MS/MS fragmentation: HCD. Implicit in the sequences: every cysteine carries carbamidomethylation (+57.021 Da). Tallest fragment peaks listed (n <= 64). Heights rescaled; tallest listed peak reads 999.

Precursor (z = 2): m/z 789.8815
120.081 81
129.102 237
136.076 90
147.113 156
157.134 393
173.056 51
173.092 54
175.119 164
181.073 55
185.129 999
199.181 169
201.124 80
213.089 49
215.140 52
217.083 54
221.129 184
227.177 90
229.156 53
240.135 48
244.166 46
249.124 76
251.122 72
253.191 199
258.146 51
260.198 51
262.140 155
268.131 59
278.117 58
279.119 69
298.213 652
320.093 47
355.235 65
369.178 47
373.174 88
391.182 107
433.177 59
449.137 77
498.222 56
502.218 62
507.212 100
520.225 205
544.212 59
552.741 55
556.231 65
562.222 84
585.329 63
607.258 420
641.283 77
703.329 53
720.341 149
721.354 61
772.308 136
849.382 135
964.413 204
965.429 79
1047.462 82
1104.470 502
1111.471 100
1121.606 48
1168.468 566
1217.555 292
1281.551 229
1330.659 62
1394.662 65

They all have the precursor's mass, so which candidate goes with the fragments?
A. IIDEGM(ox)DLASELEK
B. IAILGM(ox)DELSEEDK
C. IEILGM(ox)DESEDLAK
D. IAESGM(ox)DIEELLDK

B
Matched b and y fragment ions: 2 for A, 14 for B, 1 for C and 4 for D.

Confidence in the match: 99%
Matched peaks: y(1) 147.113, y(2) 262.140, y(3) 391.182, y(4) 520.225, y(5) 607.258, y(6) 720.341, y(7) 849.382, y(8) 964.413, y(9)^2 556.231, y(10) 1168.468, y(11) 1281.551, y(11)^2 641.283, b(2) 185.129, b(3) 298.213, y(1)-H2O 129.102, y(3)-H2O 373.174, y(4)-H2O 502.218, y(10)-CH4SO 1104.470, y(11)-CH4SO 1217.555, a(2) 157.134, int(IL-CO) 199.181, int(LS) 201.124, int(SE) 217.083, int(IL) 227.177, int(GM(ox)D) 320.093, int(AILG) 355.235, int(LGM(ox)D) 433.177, int(GM(ox)DE) 449.137